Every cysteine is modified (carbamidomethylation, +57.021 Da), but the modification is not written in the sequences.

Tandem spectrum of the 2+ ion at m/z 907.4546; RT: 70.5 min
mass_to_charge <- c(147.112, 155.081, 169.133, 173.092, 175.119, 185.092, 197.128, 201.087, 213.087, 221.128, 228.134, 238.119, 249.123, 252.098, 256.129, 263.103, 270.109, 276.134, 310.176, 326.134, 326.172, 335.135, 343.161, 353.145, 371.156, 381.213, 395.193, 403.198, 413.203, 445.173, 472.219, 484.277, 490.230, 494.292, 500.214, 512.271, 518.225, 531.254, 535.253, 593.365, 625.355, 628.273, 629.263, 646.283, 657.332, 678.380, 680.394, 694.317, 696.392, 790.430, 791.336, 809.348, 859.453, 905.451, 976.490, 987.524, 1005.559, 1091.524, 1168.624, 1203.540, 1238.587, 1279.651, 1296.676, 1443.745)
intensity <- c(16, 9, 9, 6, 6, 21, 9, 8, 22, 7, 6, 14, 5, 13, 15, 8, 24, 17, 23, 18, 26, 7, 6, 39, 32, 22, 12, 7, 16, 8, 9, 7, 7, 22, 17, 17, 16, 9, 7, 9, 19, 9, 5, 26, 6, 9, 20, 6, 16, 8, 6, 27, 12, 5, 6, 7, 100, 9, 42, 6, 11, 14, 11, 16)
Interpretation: DPGTFQYPVESVLAYK (0.99)
Elemental formula: C85H124N18O26
Error: +0.7 ppm
Bonds covered: 12 of 15
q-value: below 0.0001
From protein: NAD(P)H dehydrogenase [quinone] 1 (NQO1, A0A6J2F481)
Species: Zalophus californianus
Peak assignments: 1005.559: y9, 1168.624: y10, 353.145: b4-H2O, 371.156: b4, 809.348: b7, 326.172: PVE internal, 646.283: b6, 270.109: b3, 310.176: y2, 494.292: y4, 213.087: b2, 381.213: y3, 185.092: a2, 680.394: y6, 625.355: PVESVL internal, 500.214: b5-H2O, 276.134: FQ internal, 512.271: PVESV internal, 518.225: b5, 147.112: y1, 413.203: PVES internal, 1443.745: y12, 256.129: PGT internal, 238.119: PGT-H2O internal, 1279.651: y11-NH3, 252.098: b3-H2O, 1296.676: y11, 593.365: y5, 169.133: PV-CO internal, 155.081: PG internal, 531.254: PGTFQ internal, 628.273: b6-H2O, 197.128: PV internal, 403.198: PGTF internal, 221.128: TF-CO internal, 490.230: a5, 343.161: a4, 791.336: b7-H2O, 694.317: PGTFQY internal, 1203.540: b11-H2O, 249.123: TF internal

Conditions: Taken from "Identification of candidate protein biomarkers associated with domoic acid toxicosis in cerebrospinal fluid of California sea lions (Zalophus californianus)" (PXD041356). In terms of species, the sample is from Zalophus californianus. Sample conditions: material: cerebrospinal fluid; setting: stranded animals in rehabilitation, collected post-mortem. Digestion enzyme: trypsin. The instrument used was Orbitrap Fusion Lumos.